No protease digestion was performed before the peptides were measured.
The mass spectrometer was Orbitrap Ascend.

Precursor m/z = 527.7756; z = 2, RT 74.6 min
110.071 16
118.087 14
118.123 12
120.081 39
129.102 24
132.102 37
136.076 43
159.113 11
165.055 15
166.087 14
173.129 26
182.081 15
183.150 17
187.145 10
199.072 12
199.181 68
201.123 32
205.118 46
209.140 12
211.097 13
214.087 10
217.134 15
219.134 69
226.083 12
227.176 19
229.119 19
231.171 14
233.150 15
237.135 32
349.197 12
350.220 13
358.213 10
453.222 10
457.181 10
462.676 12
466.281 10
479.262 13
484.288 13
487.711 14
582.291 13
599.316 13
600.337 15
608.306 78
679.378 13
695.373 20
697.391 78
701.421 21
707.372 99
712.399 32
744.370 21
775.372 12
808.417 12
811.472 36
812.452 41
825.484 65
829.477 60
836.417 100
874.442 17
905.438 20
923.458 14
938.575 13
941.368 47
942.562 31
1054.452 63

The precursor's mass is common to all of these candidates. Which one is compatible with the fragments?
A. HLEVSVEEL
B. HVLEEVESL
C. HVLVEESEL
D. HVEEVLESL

HVLEEVESL, choice B. Matched b and y fragment ions: 3 for A, 8 for B, 5 for C and 6 for D.

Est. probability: 0.99
Assigned peaks: y1 132.102, y2 219.134, b2 237.135, b3 350.220, b4 479.262, b5 608.306, b6 707.372, b7 836.417, y2-H2O 201.123, b8-H2O 905.438, b8-H2O²⁺ 453.222, a2 209.140, a6 679.378, a7 808.417, H immonium 110.071